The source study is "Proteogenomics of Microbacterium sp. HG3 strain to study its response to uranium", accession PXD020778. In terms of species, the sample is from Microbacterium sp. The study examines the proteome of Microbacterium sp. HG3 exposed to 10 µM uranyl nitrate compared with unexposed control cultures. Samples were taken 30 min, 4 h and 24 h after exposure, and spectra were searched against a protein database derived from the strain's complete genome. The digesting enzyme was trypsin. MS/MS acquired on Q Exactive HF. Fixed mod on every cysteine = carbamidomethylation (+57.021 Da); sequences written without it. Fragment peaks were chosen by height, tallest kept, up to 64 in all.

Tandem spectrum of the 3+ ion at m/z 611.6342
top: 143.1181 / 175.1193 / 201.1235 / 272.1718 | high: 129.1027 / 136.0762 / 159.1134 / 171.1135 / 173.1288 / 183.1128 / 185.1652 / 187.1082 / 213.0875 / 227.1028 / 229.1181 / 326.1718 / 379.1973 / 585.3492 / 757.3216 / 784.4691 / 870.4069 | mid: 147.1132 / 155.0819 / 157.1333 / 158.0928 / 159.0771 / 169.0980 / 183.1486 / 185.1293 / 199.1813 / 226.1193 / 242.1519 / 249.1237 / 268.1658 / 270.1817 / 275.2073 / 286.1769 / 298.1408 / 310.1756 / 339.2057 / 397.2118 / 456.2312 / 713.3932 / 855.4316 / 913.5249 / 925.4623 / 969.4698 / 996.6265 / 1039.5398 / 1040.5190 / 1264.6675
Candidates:
1) LDSASTFAAVLGDESHGR, 90%
Molecular formula: C77H121N23O29 | Monoisotopic mass: 1831.8701 Da | Share of listed intensity explained: 32% | Cleavages seen: 7 of 17 | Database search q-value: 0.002 | Neutral mass: 1831.881 Da | Residues whose order the peaks leave open: L1-D2, S3-A8, G12-E14, S15-G17
What each peak is: 158.0928: y1-NH3+, 175.1193: y1+, 201.1235: a2+, 229.1181: b2+, 242.1519: internal AAV, 270.1817: internal VLG, 298.1408: b3-H2O+, 456.2312: y4+, 757.3216: y7+, 870.4069: y8+, 969.4698: y9+, 1040.5190: y10+